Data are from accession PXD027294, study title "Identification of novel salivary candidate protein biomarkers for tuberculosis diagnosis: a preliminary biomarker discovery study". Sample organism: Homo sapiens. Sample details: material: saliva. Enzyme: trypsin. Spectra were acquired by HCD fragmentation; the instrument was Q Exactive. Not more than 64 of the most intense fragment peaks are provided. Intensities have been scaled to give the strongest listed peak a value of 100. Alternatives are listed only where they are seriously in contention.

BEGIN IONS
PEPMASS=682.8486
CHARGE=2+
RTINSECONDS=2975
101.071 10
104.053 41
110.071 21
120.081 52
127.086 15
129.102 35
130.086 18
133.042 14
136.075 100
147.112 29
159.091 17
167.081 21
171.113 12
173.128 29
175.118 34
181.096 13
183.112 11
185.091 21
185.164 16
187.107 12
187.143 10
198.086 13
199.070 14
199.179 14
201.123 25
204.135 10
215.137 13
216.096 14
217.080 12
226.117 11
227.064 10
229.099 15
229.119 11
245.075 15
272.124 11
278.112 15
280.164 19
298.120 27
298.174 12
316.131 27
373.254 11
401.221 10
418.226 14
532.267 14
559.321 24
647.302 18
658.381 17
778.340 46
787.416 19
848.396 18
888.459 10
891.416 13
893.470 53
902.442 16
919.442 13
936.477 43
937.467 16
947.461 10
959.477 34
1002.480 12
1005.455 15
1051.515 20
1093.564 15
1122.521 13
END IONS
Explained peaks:
- 104.053: Imm-M
- 129.102: y1-H2O
- 130.086: y1-NH3
- 136.075: Imm-Y
- 147.112: y1
- 229.099: b2
- 272.124: internal VGD
- 280.164: internal PSL-H2O
- 298.120: b3-H2O
- 298.174: internal PSL
- 316.131: b3
- 418.226: y4
- 919.442: y8-NH3
- 936.477: y8
- 947.461: b8
Likeliest peptide: MPSLPSYK(+43.01)VGDK, tentative